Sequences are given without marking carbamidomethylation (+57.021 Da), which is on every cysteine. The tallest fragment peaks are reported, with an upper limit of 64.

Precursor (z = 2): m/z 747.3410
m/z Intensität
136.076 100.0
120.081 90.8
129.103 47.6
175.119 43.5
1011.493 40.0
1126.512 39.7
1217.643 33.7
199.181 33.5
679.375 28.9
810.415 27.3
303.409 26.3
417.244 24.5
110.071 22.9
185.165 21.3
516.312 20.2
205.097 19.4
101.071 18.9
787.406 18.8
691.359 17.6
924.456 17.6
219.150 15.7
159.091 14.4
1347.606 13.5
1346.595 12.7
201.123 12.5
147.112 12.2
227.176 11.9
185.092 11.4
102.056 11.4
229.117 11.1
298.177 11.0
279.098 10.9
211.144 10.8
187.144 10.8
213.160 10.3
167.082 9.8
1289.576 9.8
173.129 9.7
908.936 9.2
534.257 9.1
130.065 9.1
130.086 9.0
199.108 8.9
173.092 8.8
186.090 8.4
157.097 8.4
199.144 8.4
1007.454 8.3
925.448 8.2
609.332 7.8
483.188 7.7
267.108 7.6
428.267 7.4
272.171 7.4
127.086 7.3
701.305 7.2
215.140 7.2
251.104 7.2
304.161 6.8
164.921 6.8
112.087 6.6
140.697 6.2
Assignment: FGYDSNMYVLER
Certainty: very high, 99%
Modified residues: none; Molecular formula: C67H96N16O21S; Theoretical neutral mass: 1492.6657 Da; Precursor error: +1.2 ppm; Explained intensity: 52%; Bond coverage: 11 of 11; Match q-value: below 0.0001; Protein: Centrosomal protein of 170 kDa protein B (CEP170B, Q9Y4F5); Order not shown by the fragments: none
Assigned peaks:
y1	175.119
y2	304.161
y3	417.244
y4	516.312
y5	679.375
y6	810.415
y7	924.456
y8	1011.493
y9	1126.512
y10	1289.576
y11	1346.595
b2	205.097
b4	483.188
int VL-CO	185.165
int VL	213.160
int YD-CO	251.104
int YD	279.098
immonium E	102.056
immonium R-NH3	112.087
immonium F	120.081
immonium Y	136.076
y11 iso1	1347.606

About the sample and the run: Sample from Homo sapiens. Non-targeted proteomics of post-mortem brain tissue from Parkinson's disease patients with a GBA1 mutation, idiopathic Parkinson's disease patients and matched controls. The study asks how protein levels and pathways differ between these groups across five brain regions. Sample conditions: material: brain tissue; clinical group: idiopathic Parkinson's disease. Protease for the digest: trypsin. Run on Q Exactive HF, fragmented with HCD.